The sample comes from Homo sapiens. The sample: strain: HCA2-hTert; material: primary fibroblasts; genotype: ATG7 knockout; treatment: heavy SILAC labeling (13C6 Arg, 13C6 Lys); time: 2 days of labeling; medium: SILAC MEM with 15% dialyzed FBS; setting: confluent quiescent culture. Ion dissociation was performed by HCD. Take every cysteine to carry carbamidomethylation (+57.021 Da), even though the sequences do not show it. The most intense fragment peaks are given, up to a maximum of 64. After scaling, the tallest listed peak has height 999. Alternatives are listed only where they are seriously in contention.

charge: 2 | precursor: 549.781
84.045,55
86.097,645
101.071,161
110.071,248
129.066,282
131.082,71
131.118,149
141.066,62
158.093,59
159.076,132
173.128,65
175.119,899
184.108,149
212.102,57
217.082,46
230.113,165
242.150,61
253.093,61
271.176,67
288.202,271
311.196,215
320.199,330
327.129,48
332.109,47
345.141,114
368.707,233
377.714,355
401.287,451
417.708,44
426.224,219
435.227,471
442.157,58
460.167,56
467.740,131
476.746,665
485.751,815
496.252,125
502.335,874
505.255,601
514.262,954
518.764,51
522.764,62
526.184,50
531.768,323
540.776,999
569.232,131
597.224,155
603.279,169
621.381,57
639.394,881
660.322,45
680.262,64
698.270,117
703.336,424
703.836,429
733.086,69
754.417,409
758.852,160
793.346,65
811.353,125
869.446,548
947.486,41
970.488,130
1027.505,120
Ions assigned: 175.119 y1 +R, 288.202 y2 +I, 401.287 y3 +L, 502.335 y4 +T, 639.394 y5 +H, 320.199 y5 2+, 754.417 y6 +D, 377.714 y6 2+, 869.446 y7 +D, 435.227 y7 2+, 970.488 y8 +T, 485.751 y8 2+, 1027.505 y9 +G, 514.262 y9 2+, 129.066 b2 +AG, 230.113 b3 +T, 345.141 b4 +D, 460.167 b5 +D, 597.224 b6 +H, 698.270 b7 +T, 811.353 b8 +L, 158.093 y1-NH3, 271.176 y2-NH3, 621.381 y5-H2O, 311.196 y5-H2O 2+, 368.707 y6-H2O 2+, 426.224 y7-H2O 2+, 476.746 y8-H2O 2+, 505.255 y9-H2O 2+, 212.102 b3-H2O, 327.129 b4-H2O, 442.157 b5-H2O, 680.262 b7-H2O, 793.346 b8-H2O, 101.071 a2, 569.232 a6, 540.776 p-H2O 2+, 131.082 int GT-CO, 141.066 int GT-H2O, 159.076 int GT, 217.082 int TD, 253.093 int DH, 332.109 int TDD, 86.097 imm(L/I), 110.071 imm(H)
Best match: AGTDDHTLIR
ID confidence: 0.99
Modified residues: none; Calculated mass: 1097.5465 Da; Backbone bonds with an ion: 9 of 9; Protein: Annexin A5 (ANXA5, P08758); Order taken from the database: none